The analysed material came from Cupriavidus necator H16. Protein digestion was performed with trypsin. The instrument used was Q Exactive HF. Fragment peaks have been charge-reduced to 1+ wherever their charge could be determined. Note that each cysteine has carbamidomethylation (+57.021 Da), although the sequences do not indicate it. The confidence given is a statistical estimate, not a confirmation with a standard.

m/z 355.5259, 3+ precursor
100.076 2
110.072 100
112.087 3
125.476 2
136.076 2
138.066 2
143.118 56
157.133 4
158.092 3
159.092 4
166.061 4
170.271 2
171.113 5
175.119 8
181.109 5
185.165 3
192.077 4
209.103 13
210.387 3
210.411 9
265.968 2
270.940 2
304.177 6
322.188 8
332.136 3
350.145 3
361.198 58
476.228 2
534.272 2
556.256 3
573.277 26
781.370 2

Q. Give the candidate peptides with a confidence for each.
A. AVLAHPDWR (high)

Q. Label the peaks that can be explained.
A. 110.072 immonium H, 361.198 y2+, 143.118 a2+, 573.277 y4+, 209.103 internal-AH, 175.119 y1+, 322.188 internal-LAH, 181.109 internal-AH-CO, 171.113 b2+, 159.092 immonium W, 350.145 internal-HPD, 556.256 y4-NH3+, 158.092 y1-NH3+, 112.087 immonium R-NH3, 781.370 y6+, 476.228 y3+